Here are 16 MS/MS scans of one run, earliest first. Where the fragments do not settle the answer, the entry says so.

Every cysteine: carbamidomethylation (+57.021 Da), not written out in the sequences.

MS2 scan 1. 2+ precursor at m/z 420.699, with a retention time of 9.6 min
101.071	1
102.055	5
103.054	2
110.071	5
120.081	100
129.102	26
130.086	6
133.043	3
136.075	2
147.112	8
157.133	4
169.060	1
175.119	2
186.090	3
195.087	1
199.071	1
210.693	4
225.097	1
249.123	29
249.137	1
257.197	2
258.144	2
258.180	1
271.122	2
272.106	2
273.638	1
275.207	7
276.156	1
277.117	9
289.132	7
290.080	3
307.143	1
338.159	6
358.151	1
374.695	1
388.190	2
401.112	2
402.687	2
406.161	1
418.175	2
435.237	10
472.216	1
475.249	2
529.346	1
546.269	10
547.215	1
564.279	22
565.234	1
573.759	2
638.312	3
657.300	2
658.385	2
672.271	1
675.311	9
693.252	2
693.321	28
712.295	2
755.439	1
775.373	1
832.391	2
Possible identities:
- FTCGVEK - 0.60
- none of these - 0.40
Neutral mass: 839.383 Da
Marked peaks: 102.055 is imm(E), 120.081 is imm(F), 129.102 is y1-H2O, 130.086 is y1-NH3, 133.043 is imm(C(cam)), 147.112 is y1, 249.123 is b2, 258.144 is y2-H2O, 276.156 is y2, 338.159 is y6-H2O²⁺, 418.175 is internal-TCGV, 675.311 is y6-H2O, 693.321 is y6

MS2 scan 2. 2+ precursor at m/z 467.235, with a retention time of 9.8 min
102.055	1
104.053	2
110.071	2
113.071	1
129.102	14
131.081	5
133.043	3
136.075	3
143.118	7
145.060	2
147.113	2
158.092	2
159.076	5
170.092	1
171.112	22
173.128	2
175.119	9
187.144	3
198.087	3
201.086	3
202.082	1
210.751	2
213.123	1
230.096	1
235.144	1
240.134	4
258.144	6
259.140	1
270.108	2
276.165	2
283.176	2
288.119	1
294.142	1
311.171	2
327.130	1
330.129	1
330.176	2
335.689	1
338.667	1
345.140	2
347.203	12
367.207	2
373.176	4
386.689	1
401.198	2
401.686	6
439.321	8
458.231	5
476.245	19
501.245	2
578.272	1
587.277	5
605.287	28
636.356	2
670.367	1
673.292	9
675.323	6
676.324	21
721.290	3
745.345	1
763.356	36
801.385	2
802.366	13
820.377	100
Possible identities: no reliable match
Neutral mass: 932.455 Da

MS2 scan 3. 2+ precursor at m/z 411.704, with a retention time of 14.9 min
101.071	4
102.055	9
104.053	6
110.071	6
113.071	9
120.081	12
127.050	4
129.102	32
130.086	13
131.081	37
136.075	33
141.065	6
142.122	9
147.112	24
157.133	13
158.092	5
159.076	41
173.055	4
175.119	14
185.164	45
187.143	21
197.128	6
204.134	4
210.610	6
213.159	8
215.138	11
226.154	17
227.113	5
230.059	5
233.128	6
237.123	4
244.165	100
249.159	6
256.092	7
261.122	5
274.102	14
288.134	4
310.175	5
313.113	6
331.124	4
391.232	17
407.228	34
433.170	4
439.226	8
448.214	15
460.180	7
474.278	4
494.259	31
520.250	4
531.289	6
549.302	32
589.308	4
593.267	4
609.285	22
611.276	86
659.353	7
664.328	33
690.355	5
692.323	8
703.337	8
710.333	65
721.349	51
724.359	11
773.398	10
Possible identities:
- TDNTLMK - 0.40
- TSQDPFK - 0.20
- none of these - 0.40
The evidence is split between these peptides.
Neutral mass: 821.393 Da
Marked peaks for the leading candidate: 104.053 is imm(M), 129.102 is y1-H2O, 130.086 is y1-NH3, 147.112 is y1, 261.122 is y2-NH3, 313.113 is b3-H2O, 331.124 is b3, 391.232 is y3, 474.278 is y4-H2O, 589.308 is y5-NH3, 703.337 is y6-H2O, 721.349 is y6

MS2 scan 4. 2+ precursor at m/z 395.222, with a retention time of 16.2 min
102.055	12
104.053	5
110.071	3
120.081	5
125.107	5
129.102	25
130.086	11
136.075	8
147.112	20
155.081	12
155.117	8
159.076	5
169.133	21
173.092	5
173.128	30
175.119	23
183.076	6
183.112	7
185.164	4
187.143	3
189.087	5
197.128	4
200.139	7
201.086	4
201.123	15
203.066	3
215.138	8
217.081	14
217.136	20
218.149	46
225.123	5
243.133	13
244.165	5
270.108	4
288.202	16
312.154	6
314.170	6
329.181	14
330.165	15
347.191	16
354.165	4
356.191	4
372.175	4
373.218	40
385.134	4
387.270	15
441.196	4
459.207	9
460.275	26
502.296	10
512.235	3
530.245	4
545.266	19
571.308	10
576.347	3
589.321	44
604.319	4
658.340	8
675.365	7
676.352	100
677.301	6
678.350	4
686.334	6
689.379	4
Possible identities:
- LSELEAK - 0.95
PTMs: none
Formula: C34H60N8O13
Explained intensity: 63%
Cleavages seen: 6 of 6
Neutral mass: 788.429 Da
Marked peaks: 102.055 is imm(E), 129.102 is y1-H2O, 130.086 is y1-NH3, 147.112 is y1, 173.092 is internal-EA-CO, 173.128 is a2, 183.076 is internal-EA-H2O, 183.112 is b2-H2O, 189.087 is internal-SE-CO, 200.139 is y2-H2O, 201.086 is internal-EA, 201.123 is b2, 215.138 is internal-EL-CO, 217.081 is internal-SE, 218.149 is y2, 225.123 is internal-EL-H2O, 243.133 is internal-EL, 312.154 is b3-H2O, 314.170 is internal-LEA, 329.181 is y3-H2O, 330.165 is b3, 347.191 is y3, 354.165 is internal-ELE-H2O, 372.175 is internal-ELE, 459.207 is internal-SELE, 460.275 is y4, 571.308 is y5-H2O, 589.321 is y5, 658.340 is y6-H2O, 676.352 is y6

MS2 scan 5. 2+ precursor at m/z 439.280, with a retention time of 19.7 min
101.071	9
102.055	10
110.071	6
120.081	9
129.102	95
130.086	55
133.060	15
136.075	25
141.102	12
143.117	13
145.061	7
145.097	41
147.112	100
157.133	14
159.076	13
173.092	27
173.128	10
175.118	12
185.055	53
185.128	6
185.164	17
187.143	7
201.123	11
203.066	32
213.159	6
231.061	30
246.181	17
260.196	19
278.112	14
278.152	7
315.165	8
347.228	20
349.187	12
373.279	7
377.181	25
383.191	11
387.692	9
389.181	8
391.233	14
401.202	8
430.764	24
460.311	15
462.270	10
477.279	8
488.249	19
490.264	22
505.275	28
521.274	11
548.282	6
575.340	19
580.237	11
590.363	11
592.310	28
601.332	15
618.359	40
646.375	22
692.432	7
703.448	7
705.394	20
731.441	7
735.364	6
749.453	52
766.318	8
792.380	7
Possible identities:
- KATGFLLK - 0.55
- KTM[Oxidation]KLLK - 0.05
- none of these - 0.40
The evidence is split between these peptides.
Neutral mass: 876.545 Da
Marked peaks for the leading candidate: 120.081 is imm(F), 129.102 is y1-H2O, 130.086 is y1-NH3, 147.112 is y1, 260.196 is y2, 373.279 is y3, 377.181 is internal-ATGF, 430.764 is precursor-NH3²⁺, 477.279 is a5, 488.249 is b5-NH3, 505.275 is b5, 590.363 is a6, 601.332 is b6-NH3, 618.359 is b6, 703.448 is a7, 731.441 is b7, 749.453 is y7

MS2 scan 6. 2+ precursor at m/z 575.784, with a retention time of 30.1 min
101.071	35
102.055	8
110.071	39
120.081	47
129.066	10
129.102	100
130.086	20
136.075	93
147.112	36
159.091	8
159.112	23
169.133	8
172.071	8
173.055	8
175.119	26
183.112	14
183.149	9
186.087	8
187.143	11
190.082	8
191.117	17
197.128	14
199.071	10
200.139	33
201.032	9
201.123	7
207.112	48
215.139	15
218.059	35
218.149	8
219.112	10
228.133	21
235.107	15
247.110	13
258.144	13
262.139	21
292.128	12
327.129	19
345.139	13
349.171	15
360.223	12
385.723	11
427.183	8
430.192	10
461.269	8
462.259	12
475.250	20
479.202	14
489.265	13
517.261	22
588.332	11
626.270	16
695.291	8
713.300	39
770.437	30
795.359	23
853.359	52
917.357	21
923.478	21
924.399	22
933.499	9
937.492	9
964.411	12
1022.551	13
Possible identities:
- KDDAATLSSDK - 0.70
- none of these - 0.30
Neutral mass: 1149.553 Da
Marked peaks: 129.102 is y1-H2O, 130.086 is y1-NH3, 147.112 is y1, 262.139 is y2, 349.171 is y3, 430.192 is b4

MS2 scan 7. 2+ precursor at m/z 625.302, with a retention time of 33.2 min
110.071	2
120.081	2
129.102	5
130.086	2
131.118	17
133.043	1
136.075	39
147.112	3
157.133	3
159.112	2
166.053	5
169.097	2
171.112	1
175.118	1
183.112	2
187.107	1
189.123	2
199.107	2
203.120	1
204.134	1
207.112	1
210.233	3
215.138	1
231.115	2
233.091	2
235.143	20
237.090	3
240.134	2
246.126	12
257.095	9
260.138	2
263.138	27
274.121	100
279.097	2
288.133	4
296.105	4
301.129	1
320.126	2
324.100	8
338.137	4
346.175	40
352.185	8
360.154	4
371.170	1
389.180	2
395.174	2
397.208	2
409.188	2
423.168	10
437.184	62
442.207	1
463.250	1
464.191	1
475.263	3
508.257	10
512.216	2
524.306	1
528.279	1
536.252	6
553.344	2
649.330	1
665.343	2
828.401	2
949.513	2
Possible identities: unidentified
Neutral mass: 1248.589 Da

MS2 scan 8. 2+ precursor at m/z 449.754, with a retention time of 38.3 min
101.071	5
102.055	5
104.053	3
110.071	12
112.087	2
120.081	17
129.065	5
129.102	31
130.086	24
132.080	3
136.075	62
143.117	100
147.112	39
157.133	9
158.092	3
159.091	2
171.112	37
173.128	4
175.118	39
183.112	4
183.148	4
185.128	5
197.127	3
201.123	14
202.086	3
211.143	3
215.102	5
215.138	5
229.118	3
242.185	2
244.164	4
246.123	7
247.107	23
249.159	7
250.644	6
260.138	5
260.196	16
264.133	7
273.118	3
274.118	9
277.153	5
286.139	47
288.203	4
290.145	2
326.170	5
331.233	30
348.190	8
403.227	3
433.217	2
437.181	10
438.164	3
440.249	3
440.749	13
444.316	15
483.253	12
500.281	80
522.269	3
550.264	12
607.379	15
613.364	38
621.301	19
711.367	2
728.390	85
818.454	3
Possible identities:
- QYYIALK - 0.98
PTMs: none
Formula: C44H67N9O11
Explained intensity: 33%
Cleavages seen: 5 of 6
Neutral mass: 897.493 Da
Marked peaks: 101.071 is a1, 129.102 is y1-H2O, 130.086 is y1-NH3, 136.075 is imm(Y), 147.112 is y1, 242.185 is y2-H2O, 260.196 is y2, 264.133 is a2, 274.118 is b2-H2O, 331.233 is y3, 348.190 is internal-YIA, 437.181 is b3-H2O, 438.164 is b3-NH3, 440.749 is precursor-H2O²⁺, 444.316 is y4, 550.264 is b4-H2O, 607.379 is y5, 621.301 is b5-H2O

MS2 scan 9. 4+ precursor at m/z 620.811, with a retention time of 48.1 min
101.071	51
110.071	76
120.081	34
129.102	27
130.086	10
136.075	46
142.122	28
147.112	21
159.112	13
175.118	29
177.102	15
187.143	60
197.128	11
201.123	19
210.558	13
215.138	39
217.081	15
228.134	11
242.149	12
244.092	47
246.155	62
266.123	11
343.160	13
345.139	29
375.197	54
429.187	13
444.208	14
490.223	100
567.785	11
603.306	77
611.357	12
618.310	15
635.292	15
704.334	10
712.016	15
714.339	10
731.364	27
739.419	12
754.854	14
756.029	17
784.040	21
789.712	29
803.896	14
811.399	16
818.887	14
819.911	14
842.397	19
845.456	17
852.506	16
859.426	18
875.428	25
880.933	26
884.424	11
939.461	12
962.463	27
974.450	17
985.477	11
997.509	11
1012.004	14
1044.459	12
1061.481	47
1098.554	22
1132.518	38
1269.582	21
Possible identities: no confident match
Neutral mass: 2479.215 Da

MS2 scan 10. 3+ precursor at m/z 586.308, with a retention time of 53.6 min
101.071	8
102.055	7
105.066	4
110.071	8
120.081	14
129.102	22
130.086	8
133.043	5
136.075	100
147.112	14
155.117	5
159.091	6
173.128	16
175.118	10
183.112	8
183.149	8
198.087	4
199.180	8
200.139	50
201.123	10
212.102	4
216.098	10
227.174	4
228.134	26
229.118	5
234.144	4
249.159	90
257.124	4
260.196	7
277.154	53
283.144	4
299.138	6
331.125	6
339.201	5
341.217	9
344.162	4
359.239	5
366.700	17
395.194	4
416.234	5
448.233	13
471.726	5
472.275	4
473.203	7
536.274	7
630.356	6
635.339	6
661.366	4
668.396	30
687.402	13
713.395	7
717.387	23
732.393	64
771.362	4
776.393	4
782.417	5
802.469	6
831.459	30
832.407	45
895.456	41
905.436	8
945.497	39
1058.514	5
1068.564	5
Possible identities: unidentified
Neutral mass: 1755.902 Da

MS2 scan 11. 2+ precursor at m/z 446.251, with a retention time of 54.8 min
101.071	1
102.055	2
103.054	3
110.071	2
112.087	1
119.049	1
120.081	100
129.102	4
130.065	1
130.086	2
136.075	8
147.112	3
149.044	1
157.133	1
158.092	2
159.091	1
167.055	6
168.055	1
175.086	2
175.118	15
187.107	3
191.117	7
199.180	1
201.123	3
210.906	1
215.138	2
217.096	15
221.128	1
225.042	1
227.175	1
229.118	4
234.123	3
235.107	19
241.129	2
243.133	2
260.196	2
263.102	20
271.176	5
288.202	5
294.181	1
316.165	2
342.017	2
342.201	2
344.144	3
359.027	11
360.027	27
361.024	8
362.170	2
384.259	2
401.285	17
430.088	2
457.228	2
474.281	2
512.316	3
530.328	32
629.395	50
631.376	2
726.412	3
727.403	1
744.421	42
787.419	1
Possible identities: unassigned
Neutral mass: 890.487 Da

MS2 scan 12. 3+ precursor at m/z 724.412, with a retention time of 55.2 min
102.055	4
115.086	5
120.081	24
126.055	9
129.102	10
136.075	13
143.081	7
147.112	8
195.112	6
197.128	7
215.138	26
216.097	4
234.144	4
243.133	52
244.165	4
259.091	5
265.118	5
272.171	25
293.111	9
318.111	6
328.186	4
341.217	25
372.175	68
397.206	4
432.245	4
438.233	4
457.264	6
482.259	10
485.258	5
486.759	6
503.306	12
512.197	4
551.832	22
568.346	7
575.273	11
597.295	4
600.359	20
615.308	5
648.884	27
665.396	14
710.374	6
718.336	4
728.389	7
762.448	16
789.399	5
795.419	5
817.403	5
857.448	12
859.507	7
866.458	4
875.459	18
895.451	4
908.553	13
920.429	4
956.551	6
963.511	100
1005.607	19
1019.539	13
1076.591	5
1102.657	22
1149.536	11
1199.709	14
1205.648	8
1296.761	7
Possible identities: no peptide assigned
Neutral mass: 2170.214 Da

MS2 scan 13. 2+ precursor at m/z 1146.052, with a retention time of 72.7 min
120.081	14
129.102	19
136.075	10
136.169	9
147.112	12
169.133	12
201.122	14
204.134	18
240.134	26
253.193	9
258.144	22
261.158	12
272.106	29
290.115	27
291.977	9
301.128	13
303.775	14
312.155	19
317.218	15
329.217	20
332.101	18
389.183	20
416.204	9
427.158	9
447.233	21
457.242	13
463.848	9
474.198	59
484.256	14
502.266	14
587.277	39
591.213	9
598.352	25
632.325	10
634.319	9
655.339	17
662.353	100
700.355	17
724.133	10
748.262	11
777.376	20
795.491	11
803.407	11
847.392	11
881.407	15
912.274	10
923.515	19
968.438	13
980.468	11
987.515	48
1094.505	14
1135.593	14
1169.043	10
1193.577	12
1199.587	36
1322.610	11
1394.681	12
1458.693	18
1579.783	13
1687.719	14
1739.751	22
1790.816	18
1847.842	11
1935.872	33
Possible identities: unknown
Neutral mass: 2290.089 Da

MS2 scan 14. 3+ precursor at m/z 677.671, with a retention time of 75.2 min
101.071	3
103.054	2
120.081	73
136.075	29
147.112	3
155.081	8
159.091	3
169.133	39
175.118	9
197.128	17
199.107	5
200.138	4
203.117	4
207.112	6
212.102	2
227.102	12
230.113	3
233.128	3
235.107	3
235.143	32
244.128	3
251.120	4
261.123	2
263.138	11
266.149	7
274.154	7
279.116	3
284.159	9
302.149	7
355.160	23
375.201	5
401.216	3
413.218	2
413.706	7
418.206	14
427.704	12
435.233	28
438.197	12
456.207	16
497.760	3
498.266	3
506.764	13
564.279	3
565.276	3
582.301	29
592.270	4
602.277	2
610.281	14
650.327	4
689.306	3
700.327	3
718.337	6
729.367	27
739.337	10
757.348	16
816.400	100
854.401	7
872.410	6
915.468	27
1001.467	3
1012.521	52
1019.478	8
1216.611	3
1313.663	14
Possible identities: no peptide assigned
Neutral mass: 2029.991 Da

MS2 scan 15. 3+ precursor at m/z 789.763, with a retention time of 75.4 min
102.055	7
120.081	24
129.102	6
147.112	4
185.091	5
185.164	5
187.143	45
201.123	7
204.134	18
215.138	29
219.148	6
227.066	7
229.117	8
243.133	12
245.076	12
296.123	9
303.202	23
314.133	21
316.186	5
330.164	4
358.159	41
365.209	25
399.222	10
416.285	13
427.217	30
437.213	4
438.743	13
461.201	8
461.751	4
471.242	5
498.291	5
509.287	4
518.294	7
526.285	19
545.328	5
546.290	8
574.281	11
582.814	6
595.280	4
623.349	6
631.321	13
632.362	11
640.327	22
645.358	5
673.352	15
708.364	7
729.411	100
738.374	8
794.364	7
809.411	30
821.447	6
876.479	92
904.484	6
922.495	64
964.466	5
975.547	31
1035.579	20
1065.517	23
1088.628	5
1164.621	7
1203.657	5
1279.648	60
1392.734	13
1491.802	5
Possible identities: no reliable match
Neutral mass: 2366.267 Da

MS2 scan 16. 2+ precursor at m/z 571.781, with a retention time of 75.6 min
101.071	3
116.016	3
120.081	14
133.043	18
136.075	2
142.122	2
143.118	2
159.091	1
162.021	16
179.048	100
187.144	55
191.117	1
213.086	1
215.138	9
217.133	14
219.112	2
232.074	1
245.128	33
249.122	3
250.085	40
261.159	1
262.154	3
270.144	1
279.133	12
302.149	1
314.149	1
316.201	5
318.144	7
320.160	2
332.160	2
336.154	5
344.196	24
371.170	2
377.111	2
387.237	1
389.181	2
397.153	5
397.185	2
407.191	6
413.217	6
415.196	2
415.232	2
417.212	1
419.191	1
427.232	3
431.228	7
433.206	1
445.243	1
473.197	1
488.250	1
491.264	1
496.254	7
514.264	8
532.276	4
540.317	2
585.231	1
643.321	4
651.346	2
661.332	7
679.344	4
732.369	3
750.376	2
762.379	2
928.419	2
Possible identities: none found
Neutral mass: 1141.547 Da

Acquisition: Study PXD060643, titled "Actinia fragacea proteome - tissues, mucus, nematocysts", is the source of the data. The sample derives from Actinia fragacea. Experimental condition: material: nematocysts; extract: SDT buffer protein extract, trypsin digest. The peptides result from digestion with trypsin. The measurements were made on Q Exactive HF.